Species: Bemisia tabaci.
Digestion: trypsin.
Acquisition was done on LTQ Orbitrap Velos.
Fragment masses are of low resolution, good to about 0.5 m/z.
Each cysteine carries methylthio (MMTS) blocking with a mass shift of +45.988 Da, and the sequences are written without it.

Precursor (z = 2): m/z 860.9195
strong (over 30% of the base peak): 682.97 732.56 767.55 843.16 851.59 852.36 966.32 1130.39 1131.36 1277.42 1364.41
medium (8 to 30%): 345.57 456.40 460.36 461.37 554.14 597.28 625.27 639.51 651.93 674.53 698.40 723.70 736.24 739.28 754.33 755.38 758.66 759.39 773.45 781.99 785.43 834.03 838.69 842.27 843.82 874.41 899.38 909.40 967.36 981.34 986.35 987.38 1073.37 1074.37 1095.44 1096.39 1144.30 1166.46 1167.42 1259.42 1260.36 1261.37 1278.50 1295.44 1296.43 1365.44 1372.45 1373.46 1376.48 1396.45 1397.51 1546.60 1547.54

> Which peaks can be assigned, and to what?
y5 597.28 | y13++ 682.97 | y14++ 732.56 | y15++ 781.99 | y7 785.43 | parent-H2O++ 851.59 | y8 899.38 | y9 986.35 | y9 isotope 987.38 | y10 1073.37 | y10 isotope 1074.37 | y11 1130.39 | y11 isotope 1131.36 | y12-H2O 1259.42 | y12-H2O isotope 1260.36 | b13 1261.37 | y12 1277.42 | y12 isotope 1278.50 | y13 1364.41 | y13 isotope 1365.44 | b14 1376.48 | b16 1546.60 | b16 isotope 1547.54

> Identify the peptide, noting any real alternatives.
* ASVVSFGSSNSTHDAVR, probability 0.99

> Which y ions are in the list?
y5, y7, y8, y9, y10, y11, y12, y13, y14 and y15.

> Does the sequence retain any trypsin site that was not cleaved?
There are none.